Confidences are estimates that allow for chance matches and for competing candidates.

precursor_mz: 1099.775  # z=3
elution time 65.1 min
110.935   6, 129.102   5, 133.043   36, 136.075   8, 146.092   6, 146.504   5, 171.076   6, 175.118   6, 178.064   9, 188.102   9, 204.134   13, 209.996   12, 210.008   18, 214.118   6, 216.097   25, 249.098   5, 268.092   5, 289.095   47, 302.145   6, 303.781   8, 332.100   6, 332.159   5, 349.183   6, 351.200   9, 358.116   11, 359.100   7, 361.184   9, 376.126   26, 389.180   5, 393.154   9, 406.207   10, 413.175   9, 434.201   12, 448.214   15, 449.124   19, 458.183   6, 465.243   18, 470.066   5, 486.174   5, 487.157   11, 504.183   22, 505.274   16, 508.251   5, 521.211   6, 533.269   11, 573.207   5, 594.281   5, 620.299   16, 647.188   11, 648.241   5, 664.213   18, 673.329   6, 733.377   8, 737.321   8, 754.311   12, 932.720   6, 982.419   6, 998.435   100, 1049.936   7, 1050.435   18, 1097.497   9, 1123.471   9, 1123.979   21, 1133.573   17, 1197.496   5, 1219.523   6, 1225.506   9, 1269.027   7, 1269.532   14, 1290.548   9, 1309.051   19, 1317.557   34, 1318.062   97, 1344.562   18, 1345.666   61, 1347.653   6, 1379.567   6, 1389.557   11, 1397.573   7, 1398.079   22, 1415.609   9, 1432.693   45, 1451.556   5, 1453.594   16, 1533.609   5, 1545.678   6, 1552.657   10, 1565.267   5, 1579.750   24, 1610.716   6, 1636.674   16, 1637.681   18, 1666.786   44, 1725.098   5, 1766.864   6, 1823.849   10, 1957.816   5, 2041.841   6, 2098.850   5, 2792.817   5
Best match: NTC(+57.02)QC(+57.02)PSGFFGSLC(+57.02)EHASC(+57.02)VPFC(+57.02)ENFGK
Certainty: secure
Next best: -
Chemical formula: C139H201N39O45S5 | Explained intensity: 52% | Bond coverage: 19 of 27 | Order taken from the database: N1-T2, G8-F9, S12-E15, S18-C19, P21-F22, G27-K28
Annotated peaks: 204.134 y2 | 351.200 y3 | 465.243 y4 | 594.281 y5 | 754.311 y6 | 998.435 y8 | 1097.497 y9 | 1344.562 y11 | 1415.609 y12 | 1552.657 y13 | 2041.841 y17 | 2098.850 y18 | 1049.936 y18++ | 1123.471 y19++ | 1225.506 y21++ | 1269.027 y22++ | 1317.557 y23++ | 1397.573 y24++ | 216.097 b2 | 376.126 b3 | 504.183 b4 | 664.213 b5 | 129.102 y1-H2O | 448.214 y4-NH3 | 1309.051 y23-NH3++ | 358.116 b3-H2O | 359.100 b3-NH3 | 486.174 b4-H2O | 487.157 b4-NH3 | 647.188 b5-NH3 | 188.102 a2 | 389.180 PSGF internal | 449.124 C(+57.02)QC(+57.02) internal | 648.241 PFC(+57.02)EN internal | 133.043 immonium C(cam) | 1050.435 y18++ isotope | 1123.979 y19++ isotope | 1269.532 y22++ isotope | 1318.062 y23++ isotope | 1398.079 y24++ isotope

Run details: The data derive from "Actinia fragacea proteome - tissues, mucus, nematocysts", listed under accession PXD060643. The sample analysed here came from Actinia fragacea. Sample details: extract: SDT buffer protein extract, trypsin digest. The peptides come from proteins digested with trypsin. Peptides were fragmented with HCD and the spectra were recorded on Q Exactive HF.